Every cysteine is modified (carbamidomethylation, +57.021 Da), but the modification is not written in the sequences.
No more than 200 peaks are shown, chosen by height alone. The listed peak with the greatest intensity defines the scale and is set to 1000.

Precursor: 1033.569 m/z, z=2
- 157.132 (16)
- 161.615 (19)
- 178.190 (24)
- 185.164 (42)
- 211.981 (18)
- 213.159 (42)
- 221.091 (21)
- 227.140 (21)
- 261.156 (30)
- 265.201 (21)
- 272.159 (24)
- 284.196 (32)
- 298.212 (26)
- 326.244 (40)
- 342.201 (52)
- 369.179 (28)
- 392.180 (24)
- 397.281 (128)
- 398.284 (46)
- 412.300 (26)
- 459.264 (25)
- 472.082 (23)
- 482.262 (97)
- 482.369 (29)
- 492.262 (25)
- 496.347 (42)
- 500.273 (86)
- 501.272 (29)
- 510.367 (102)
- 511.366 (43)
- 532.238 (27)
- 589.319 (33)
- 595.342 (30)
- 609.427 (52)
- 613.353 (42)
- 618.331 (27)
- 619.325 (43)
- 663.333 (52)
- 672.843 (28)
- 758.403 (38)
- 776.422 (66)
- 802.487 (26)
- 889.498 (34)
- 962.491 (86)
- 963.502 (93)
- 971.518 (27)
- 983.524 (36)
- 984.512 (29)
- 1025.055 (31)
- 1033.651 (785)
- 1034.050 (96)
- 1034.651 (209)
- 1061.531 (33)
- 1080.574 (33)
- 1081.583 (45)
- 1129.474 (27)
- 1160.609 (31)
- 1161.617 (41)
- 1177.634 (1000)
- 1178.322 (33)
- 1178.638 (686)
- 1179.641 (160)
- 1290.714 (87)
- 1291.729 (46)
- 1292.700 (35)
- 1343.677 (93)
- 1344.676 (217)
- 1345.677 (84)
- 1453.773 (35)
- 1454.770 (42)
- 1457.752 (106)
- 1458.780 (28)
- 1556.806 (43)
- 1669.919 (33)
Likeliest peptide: SAILDLYIPPPPAVPYSPR
Estimated probability: 90%
Mods: none | Calculated monoisotopic mass: 2065.1248 Da | Precursor neutral mass: 2065.123 Da | Order taken from the database: S1-I3, L4-D5, P11-V14, P15-R19
Assigned peaks: b3 at 272.16; internal-AIL at 298.21; internal-ILD at 342.20; internal-DLY at 392.18; b5-18 at 482.26; y9^2 at 492.26; b5 at 500.27; b5 iso1 at 501.27; y11^2 at 589.32; b6-18 at 595.34; b6 at 613.35; y5 at 619.33; b7-18 at 758.40; b7 at 776.42; b8 at 889.50; y9 at 983.52; parent-17^2 at 1025.06; y10 at 1080.57; y11-17 at 1160.61; y11-17 iso1 at 1161.62; y11 at 1177.63; y11 iso1 at 1178.64; y11 iso2 at 1179.64; y12 at 1290.71; y12 iso1 at 1291.73; y13 at 1453.77; y13 iso1 at 1454.77

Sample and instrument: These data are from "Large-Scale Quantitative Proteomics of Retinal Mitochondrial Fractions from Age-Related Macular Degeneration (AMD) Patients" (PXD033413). Material from Homo sapiens was analysed. Sample conditions: material: retinal pigment epithelium, organelle-enriched fraction; clinical group: early AMD (Minnesota Grading System stage 2). The digest was prepared with trypsin. These spectra were measured on Orbitrap Fusion Lumos.